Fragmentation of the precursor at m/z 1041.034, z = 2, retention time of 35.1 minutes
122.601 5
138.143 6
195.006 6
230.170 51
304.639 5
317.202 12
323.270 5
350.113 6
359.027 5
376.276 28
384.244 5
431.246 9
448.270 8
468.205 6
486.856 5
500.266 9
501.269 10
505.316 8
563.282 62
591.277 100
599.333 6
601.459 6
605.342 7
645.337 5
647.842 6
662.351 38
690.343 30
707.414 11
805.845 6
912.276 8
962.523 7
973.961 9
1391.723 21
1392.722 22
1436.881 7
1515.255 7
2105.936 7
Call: [TMT6plex]-SNC[Carbamidomethyl]VPPPETYTTEK[TMT6plex]
Match confidence: 0.99
PTMs: a TMT 6/10/11-plex tag on the N-terminus, carbamidomethylation on C3 and a TMT 6/10/11-plex tag on K14
Elemental formula: C85[13C]8H147N19[15N]2O30S
Theoretical neutral mass: 2080.0553 Da
Intensity explained: 72%
Bonds covered: 8 of 13
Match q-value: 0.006
Protein's organism: Mus musculus
Observed mass: 2080.053 Da
Annotated peaks:
b3 591.277
a3 563.282
cleaved tag 230.170
a4 662.351
b4 690.343
y1 376.276
y10 M+1 1392.722
y10 1391.723
b1 317.202
y4 707.414
b2 431.246
y2 505.316
y9(2+) 647.842

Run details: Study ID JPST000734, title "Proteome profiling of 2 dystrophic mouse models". Material from Mus musculus was analysed. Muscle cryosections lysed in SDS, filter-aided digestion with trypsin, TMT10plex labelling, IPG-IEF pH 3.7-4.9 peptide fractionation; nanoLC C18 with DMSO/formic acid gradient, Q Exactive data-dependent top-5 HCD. Conditions of this sample: strain: C57BL/6 background; material: tibialis anterior muscle; health: mixed: healthy and Duchenne muscular dystrophy models; multiplexed genotypes: wild type, mdx, mdx52 (3 mice each); fraction: IEF fraction 56. Digestion enzyme: trypsin. MS instrument: Q Exactive | fragmentation: HCD.